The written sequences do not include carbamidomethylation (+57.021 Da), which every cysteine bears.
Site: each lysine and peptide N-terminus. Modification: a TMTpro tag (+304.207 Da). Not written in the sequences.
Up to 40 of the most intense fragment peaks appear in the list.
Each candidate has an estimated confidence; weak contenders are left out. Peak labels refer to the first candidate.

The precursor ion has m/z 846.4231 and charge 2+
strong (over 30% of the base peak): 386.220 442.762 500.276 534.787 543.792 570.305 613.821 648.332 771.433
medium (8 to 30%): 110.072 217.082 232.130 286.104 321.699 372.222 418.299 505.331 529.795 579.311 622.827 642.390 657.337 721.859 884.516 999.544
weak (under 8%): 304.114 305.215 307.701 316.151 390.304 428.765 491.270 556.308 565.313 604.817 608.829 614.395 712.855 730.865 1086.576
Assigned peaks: y2 +VN (232.130), b1 +I (418.299), b2 +S (505.331), b3 +H (642.390), b4 +E (771.433), b5 +L (884.516), b6 +D (999.544), b6++ (500.276), b7 +S (1086.576), b7++ (543.792), b8++ +A (579.311), b9++ +S (622.827), b11++ +SE (730.865), b6-H2O++ (491.270), b7-H2O++ (534.787), b8-H2O++ (570.305), b9-H2O++ (613.821), b10-H2O++ (657.337), b11-H2O++ (721.859), a1 (390.304), a3 (614.395), internal SE (217.082), internal SSE-H2O (286.104), internal SSE (304.114), internal LDS (316.151), imm H (110.072), tag ion (305.215)
Potential peptides:
  ISHELDSASSEVN (confidence 99%)
Modifications: only the fixed ones
Chemical formula: C64[13C]7H115N17[15N]2O28
Calculated monoisotopic mass: 1690.8334 Da
Precursor error: -1.1 ppm
Share of listed intensity explained: 72%
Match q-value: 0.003
Residues whose order the peaks leave open: S10-E11, V12-N13

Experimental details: Recorded for this sample: organism: Homo sapiens; influenza A virus; strain: A549; material: cells; fraction: F13. The proteins underwent trypsin digestion. Tandem mass spectra were obtained by HCD.